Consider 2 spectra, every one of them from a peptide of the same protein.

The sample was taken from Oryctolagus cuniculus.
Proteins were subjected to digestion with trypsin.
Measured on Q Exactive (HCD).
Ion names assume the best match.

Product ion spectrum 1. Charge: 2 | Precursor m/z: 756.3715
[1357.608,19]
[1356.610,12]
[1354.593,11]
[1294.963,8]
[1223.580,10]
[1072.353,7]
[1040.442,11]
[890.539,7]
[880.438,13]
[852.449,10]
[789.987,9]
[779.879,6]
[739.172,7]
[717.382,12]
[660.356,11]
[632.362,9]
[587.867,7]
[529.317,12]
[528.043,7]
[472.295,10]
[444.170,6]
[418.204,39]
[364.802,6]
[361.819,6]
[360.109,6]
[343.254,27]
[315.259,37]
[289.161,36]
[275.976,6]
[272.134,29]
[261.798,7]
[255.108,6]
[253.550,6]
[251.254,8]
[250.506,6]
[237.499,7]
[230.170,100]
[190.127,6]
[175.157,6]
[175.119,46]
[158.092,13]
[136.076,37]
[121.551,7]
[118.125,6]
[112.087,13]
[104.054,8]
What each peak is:
175.119 → y1
289.161 → y2
418.204 → y3
1040.442 → y9
343.254 → b1
472.295 → b2
529.317 → b3
660.356 → b4
717.382 → b5
880.438 → b6
1223.580 → b9
158.092 → y1-NH3
272.134 → y2-NH3
315.259 → a1
632.362 → a4
852.449 → a6
104.054 → immonium M
112.087 → immonium R-NH3
136.076 → immonium Y
230.170 → tag ion
Best hit: [TMT6plex]-IEGMGYVDENR
Posterior probability: 99%
Close rivals: -

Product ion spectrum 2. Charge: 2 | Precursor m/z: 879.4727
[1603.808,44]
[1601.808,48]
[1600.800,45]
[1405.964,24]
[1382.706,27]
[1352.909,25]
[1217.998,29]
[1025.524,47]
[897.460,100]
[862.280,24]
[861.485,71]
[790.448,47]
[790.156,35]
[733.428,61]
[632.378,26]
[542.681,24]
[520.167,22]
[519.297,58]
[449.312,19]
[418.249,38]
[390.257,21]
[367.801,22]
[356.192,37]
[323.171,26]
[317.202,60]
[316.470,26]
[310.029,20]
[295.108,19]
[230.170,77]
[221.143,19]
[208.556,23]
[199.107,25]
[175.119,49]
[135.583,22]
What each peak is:
175.119 → y1
897.460 → y9
1025.524 → y11
317.202 → b1
418.249 → b2
519.297 → b3
632.378 → b4
733.428 → b5
790.448 → b6
861.485 → b7
356.192 → y3-NH3
390.257 → a2
199.107 → int. PT
323.171 → int. GAPP
230.170 → tag ion
Best hit: [TMT6plex]-STTLTGAPPAGMAPTR
Posterior probability: 99%
Close rivals: -

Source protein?
Microtubule-associated protein (MAP4, A0A5F9CXY5).